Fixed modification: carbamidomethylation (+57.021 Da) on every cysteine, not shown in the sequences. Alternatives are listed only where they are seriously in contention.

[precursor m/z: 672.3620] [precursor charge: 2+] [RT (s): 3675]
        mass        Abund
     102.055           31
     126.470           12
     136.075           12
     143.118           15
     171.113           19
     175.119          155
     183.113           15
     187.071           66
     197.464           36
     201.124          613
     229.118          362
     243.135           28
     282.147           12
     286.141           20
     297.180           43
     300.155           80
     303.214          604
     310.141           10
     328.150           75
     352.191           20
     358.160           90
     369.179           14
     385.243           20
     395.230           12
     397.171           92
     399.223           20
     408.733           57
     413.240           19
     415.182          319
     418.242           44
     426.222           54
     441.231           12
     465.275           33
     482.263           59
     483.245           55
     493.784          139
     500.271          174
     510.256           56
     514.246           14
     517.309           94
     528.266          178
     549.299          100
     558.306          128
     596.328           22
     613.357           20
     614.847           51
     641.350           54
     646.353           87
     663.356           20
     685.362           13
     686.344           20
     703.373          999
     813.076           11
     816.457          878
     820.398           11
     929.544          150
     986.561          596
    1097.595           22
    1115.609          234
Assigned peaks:
175.119 → y1 +R
303.214 → y2 +K
418.242 → y3 +D
517.309 → y4 +V
646.353 → y5 +E
703.373 → y6 +G
352.191 → y6^2
816.457 → y7 +L
408.733 → y7^2
929.544 → y8 +L
465.275 → y8^2
986.561 → y9 +G
493.784 → y9^2
1115.609 → y10 +E
558.306 → y10^2
614.847 → y11^2 +L
229.118 → b2 +DL
358.160 → b3 +E
415.182 → b4 +G
528.266 → b5 +L
641.350 → b6 +L
685.362 → y6-18
686.344 → y6-17
1097.595 → y10-18
549.299 → y10-18^2
397.171 → b4-18
510.256 → b5-18
201.124 → a2
500.271 → a5
613.357 → a6
663.356 → precursor-18^2
143.118 → int GL-28
171.113 → int GL
187.071 → int EG
243.135 → int LE
282.147 → int LEG-18
286.141 → int GEV
300.155 → int LEG
399.223 → int LGEV
413.240 → int LEGL
102.055 → imm(E)
Top hit: DLEGLLGEVDKR - 0.99
Modifications: none; Molecular formula: C57H98N16O21; Calculated monoisotopic mass: 1342.7092 Da; Precursor mass error: +0.2 ppm; Bonds covered: 11 of 11; From protein: Phosphoketolase (SMACR_08757, A0A8S8ZI24); Position in protein: 778-789; Residues the ladder does not order: none

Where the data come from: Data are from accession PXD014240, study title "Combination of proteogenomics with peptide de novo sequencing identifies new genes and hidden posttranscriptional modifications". The sample under study is from Sordaria macrospora. Recorded for this sample: strain: R19027 (wild type); genotype: wild type; genome: PRJNA391581; material: mycelium; time: 7 days; medium: BMM liquid medium; method: trypsin digestion, pH 8. The sample was digested using trypsin.